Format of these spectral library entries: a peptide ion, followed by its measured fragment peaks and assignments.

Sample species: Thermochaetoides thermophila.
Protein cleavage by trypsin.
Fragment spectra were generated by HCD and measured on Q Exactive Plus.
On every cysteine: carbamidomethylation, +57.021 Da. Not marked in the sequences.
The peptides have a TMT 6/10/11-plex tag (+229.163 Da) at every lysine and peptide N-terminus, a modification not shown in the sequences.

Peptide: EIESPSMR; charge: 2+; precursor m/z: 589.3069
(1023.489, 100) | (1022.490, 84) | (1020.479, 80) | (1019.477, 27) | (1005.463, 14) |
(1004.487, 11) | (1003.498, 24) <b7> | (1002.457, 8) | (975.494, 16) <a7> | (948.444, 22) |
(930.423, 7) | (876.471, 8) | (872.455, 59) <b6> | (854.445, 17) <b6-H2O> | (844.457, 13) <a6> |
(819.401, 53) <y7> | (814.457, 10) | (761.348, 19) | (749.367, 7) | (729.410, 9) |
(728.411, 7) | (706.316, 22) <y6> | (688.370, 68) <b4> | (670.357, 13) <b4-H2O> | (660.373, 7) <a4> |
(648.291, 8) | (631.375, 7) | (601.338, 66) <b3> | (591.264, 10) | (582.662, 8) |
(580.300, 19) <precursor-H2O++> | (577.868, 6) | (577.274, 60) <y5> | (574.300, 24) | (573.344, 11) <a3> |
(562.354, 11) | (560.247, 7) <y5-NH3> | (557.822, 29) | (539.330, 7) | (531.262, 11) |
(527.345, 8) | (499.343, 7) | (490.243, 18) <y4> | (473.327, 7) | (473.216, 19) <y4-NH3> |
(472.296, 19) <b2> | (458.814, 24) | (444.300, 7) <a2> | (376.275, 30) | (359.212, 52) <b1> |
(331.217, 18) <a1> | (301.206, 10) | (289.133, 14) <y2-NH3> | (248.180, 60) | (230.169, 69) <tag ion> |
(204.133, 6) | (175.118, 86) <y1> | (173.466, 36) | (158.092, 16) <y1-NH3> | (136.075, 7) |
(120.080, 6) | (112.086, 10) <R-NH3 immonium> | (110.071, 36) | (104.053, 12) <M immonium>
P(correct): 99%

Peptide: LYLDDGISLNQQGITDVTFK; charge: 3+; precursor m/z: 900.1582
(1965.761, 14) | (1931.727, 21) | (1810.163, 17) | (1632.184, 16) | (1506.167, 15) |
(1462.239, 17) | (1409.236, 15) | (1333.711, 23) <b10> | (1252.750, 21) | (1237.698, 22) <y9> |
(1219.673, 42) <b9> | (1201.658, 31) <b9-H2O> | (1194.652, 25) | (1193.653, 18) | (1155.036, 19) |
(1132.581, 22) | (1109.638, 56) <y8> | (1106.590, 49) <b8> | (1100.820, 17) | (1088.576, 32) <b8-H2O> |
(1056.635, 16) | (1052.617, 17) <y7> | (1047.586, 69) | (1029.579, 16) | (1019.563, 63) <b7> |
(991.566, 28) <a7> | (952.890, 16) | (946.990, 19) | (942.280, 22) | (939.534, 100) <y6> |
(906.475, 70) <b6> | (905.482, 17) | (897.058, 20) | (889.515, 33) | (865.933, 17) |
(849.448, 28) <b5> | (838.477, 64) <y5> | (824.429, 15) | (815.412, 15) | (806.920, 17) |
(774.490, 32) | (734.428, 23) <b4> | (723.460, 30) <y4> | (703.450, 23) | (690.432, 18) |
(689.862, 54) | (689.361, 23) | (658.402, 19) | (624.389, 80) <y3> | (619.399, 28) <b3> |
(604.388, 37) | (558.746, 16) | (523.343, 36) <y2> | (506.316, 15) <b2> | (489.359, 40) |
(406.173, 18) | (397.028, 15) | (376.275, 76) <y1> | (304.144, 14) | (230.169, 38) <tag ion> |
(175.086, 15) | (173.472, 88) | (173.462, 87) | (120.080, 31) <F immonium>
P(correct): 99%